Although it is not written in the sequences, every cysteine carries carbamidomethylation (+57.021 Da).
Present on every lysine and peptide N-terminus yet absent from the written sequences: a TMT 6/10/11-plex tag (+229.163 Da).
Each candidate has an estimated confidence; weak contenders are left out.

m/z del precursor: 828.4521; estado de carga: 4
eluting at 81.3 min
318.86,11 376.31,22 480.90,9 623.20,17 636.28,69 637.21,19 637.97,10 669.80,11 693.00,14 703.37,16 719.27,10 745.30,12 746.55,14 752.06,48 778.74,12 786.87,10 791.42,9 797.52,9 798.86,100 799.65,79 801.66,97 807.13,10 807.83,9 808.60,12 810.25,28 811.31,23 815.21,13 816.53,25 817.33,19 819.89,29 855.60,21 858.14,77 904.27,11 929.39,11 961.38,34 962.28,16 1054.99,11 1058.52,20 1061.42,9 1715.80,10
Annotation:
  376.31 y1 +K
  636.28 y3 +PY
  318.86 y3^2
  480.90 y7^2
  798.86 y13^2
  855.60 y14^2 +I
  703.37 b5
  816.53 b6 +I
  929.39 b7 +L
  1058.52 b8 +E
  752.06 b11^2 +WEE
  801.66 b12^2 +V
  858.14 b13^2 +I
  1054.99 b17^2
  637.21 y3 iso1
Peptide call: TDSGLILEWEEVIPEAPLEGPLGPYK [high]
Modified residues: only the fixed ones
Chemical formula: C148[13C]8H242N30[15N]2O46
Error: +0.1 ppm
Residues the ladder does not order: T1-L5, W9-E11, P14-P17, L18-E19, G20-G23, P24-Y25

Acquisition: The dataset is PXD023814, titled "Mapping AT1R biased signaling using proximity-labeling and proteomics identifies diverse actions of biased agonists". Species: Homo sapiens. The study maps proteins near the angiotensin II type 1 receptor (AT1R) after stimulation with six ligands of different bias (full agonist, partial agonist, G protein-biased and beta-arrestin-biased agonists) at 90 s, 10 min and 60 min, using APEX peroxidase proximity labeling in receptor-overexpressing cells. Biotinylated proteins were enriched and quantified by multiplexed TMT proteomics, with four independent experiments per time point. Recorded for this sample: material: cells (streptavidin-enriched proximity-labeled proteins); genotype: doxycycline-inducible AT1R-APEX overexpression; extract: biotin-streptavidin enrichment; method: TMT multiplexed labeling, Orbitrap. Proteolysis: trypsin. Tandem mass spectra were obtained by CID. MS2 resolution: low (0.5 m/z tolerance).